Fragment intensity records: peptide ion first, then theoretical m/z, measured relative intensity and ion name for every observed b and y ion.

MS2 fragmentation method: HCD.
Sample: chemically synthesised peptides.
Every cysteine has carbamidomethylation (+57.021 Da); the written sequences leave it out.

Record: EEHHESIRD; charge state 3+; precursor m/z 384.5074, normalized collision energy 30
134.045	8	y1
267.109	18	b4++
290.146	45	y2
378.685	64	y6++
396.151	8	b3
403.230	36	y3
447.215	32	y7++
490.262	100	y4
619.305	73	y5
756.363	35	y6

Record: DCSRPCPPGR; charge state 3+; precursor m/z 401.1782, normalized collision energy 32
175.119	16	y1
213.627	7	y4++
232.140	5	y2
260.103	1	b4++
276.065	5	b2
308.629	1	b5++
329.193	37	y3
342.168	7	y6++
420.219	9	y7++
426.246	46	y4
463.735	100	y8++
519.198	5	b4
543.750	18	y9++
586.277	4	y5
683.329	24	y6
776.281	3	b6

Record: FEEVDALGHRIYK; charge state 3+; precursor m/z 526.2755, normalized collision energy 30
147.113	14	y1
277.118	32	b2
310.176	5	y2
358.714	2	y5++
387.224	4	y6++
406.161	6	b3
443.767	4	y7++
479.285	18	y8++
505.229	2	b4
536.799	19	y9++
586.333	30	y10++
650.854	100	y11++
715.375	57	y12++
773.442	16	y6
886.526	4	y7
1072.590	4	y9

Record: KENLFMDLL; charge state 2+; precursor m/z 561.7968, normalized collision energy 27
132.102	35	y1
245.186	14	y2
258.145	2	b2
316.674	2	b5++
360.213	2	y3
372.188	3	b3
382.194	2	b6++
439.707	5	b7++
485.272	12	b4
491.253	2	y4
632.340	27	b5
638.322	1	y5
763.381	15	b6
878.408	100	b7
991.492	42	b8

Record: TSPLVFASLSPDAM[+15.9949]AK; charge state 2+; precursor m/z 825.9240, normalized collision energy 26
147.113	11	y1
189.087	6	b2
218.150	5	y2
286.140	9	b3
365.185	10	y3
399.224	52	b4
436.222	14	y4
498.292	53	b5
645.361	19	b6
648.302	61	y6
683.358	6	y13++
716.398	14	b7
731.884	91	y14++
735.334	91	y7
803.430	17	b8
848.418	39	y8
935.450	73	y9
1006.487	63	y10
1153.556	100	y11
1252.624	30	y12

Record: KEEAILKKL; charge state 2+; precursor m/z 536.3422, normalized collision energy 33
132.102	26	y1
260.197	100	y2
388.292	36	y3
458.225	18	b4
470.795	61	b8++
501.376	25	y4
571.309	50	b5
684.393	85	b6
685.497	27	y6
812.488	65	b7
814.540	50	y7
943.582	57	y8

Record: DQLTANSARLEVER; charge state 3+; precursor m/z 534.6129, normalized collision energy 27
175.119	4	y1
244.093	40	b2
357.177	4	b3
403.230	2	y3
436.751	1	y7++
458.225	2	b4
480.267	4	y8++
529.262	4	b5
532.273	1	y4
537.289	11	y9++
572.807	28	y10++
623.331	88	y11++
645.357	1	y5
679.873	100	y12++

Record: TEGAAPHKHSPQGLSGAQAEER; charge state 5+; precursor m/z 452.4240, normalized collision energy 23
175.119	7	y1
231.098	38	b2
252.624	8	y4++
304.162	22	y2
316.654	9	y5++
433.204	47	y3
471.241	6	b14+++
500.251	8	b15+++
504.241	100	y4
509.252	3	y10++
519.259	71	b16+++
542.938	38	b17+++
585.624	5	b18+++
632.300	10	y5
706.357	5	b14++
749.873	4	b15++
778.384	43	b16++
813.903	10	b17++

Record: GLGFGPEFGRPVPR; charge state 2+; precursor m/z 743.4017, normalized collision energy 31
171.113	12	b2
175.119	98	y1
228.134	50	b3
272.172	48	y2
414.746	84	y7++
468.293	100	y4
527.793	41	y9++
556.304	29	y10++
629.838	30	y11++
658.349	69	y12++
681.415	9	y6
714.891	9	y13++
828.484	50	y7
1018.510	57	b10
1111.601	11	y10
1214.632	39	b12

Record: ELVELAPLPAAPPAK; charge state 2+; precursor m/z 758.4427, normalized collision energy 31
147.113	16	y1
218.150	3	y2
243.134	38	b2
315.203	4	y3
342.202	30	b3
412.255	90	y4
471.245	19	b4
483.293	12	y5
584.329	6	b5
651.382	38	y7
655.366	7	b6
861.519	100	y9
932.556	39	y10
1045.641	14	y11
1174.683	14	y12